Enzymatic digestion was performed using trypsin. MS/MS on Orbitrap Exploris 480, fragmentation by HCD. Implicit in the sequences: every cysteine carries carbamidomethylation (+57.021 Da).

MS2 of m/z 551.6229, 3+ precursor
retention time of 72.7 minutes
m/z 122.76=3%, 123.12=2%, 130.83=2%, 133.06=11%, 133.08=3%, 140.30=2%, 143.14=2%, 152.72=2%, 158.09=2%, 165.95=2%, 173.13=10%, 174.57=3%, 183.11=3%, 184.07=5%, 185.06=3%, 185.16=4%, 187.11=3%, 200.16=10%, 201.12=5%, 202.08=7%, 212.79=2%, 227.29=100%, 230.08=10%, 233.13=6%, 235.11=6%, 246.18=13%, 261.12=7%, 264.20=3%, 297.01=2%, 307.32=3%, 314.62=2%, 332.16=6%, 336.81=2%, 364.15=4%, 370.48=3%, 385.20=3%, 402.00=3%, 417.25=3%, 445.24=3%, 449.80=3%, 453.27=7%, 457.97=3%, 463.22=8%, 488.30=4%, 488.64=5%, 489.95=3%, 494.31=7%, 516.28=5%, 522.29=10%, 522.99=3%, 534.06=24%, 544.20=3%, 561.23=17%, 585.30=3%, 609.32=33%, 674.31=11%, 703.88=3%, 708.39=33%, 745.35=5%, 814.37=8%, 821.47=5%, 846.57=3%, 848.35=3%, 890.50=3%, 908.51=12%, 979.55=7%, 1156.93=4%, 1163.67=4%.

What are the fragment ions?
609.32 -> y5, 708.39 -> y6, 561.23 -> b5, 246.18 -> y2, 908.51 -> y8, 674.31 -> b6, 230.08 -> b2, 522.29 -> y4, 814.37 -> b8-H2O, 463.22 -> internal VSFE, 202.08 -> a2, 979.55 -> y9, 332.16 -> internal PYA, 821.47 -> y7, 745.35 -> b7, 516.28 -> internal PYALA, 364.15 -> internal SFE, 1163.67 -> y11, 544.20 -> b5-NH3, 445.24 -> internal PYAL, 703.88 -> y13-NH3++, 890.50 -> y8-H2O

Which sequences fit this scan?
#1 NDPYALASLVSFEVK (confidence 0.99)

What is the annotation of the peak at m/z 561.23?
The peak at m/z 561.23 is the ion b5, which here means the first 5 residues (NDPYA), charge 1+.

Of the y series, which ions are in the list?
y2, y4, y5, y6, y7, y8, y9 and y11.

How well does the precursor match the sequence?
Error +0.7 ppm vs. calculated m/z 551.6225.

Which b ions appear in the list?
b2, b5, b6 and b7.